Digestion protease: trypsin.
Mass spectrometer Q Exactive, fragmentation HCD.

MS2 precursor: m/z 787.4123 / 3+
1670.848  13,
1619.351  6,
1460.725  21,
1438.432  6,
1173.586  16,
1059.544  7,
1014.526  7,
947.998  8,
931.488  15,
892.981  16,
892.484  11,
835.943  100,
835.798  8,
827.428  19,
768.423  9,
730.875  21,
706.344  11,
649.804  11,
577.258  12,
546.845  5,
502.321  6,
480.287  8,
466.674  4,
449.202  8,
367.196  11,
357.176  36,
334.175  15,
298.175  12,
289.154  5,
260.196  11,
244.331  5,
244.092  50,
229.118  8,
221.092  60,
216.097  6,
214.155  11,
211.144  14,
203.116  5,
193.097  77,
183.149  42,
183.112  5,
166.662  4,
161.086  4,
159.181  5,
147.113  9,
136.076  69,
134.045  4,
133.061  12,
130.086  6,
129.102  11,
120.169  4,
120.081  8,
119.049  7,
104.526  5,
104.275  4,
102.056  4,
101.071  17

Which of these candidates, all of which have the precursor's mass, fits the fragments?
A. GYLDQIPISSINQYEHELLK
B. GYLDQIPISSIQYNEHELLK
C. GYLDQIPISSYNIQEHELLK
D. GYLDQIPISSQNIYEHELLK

Best fit: A
How many b and y ions match? 16 for A, 14 for B, 13 for C and 14 for D.

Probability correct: 0.99
What each peak is: {"y14++": 835.943, "a2+": 193.097, "imm Y": 136.076, "b2+": 221.092, "DQ internal": 244.092, "IP-CO internal": 183.149, "LDQ internal": 357.176, "y12++": 730.875, "y12+": 1460.725, "y14-NH3++": 827.428, "imm Q": 101.071, "y9+": 1173.586, "y15++ 13C": 892.981, "y7+": 931.488, "b3+": 334.175, "IP internal": 211.144, "y14+": 1670.848, "b5+": 577.258, "PIS internal": 298.175, "y1-H2O+": 129.102, "y15++": 892.484, "y2+": 260.196, "y1+": 147.113, "y6+": 768.423, "b4+": 449.202, "y16-NH3++": 947.998, "LD internal": 229.118, "y8+": 1059.544, "y1-NH3+": 130.086, "y4+": 502.321, "DQ-CO internal": 216.097, "imm E": 102.056}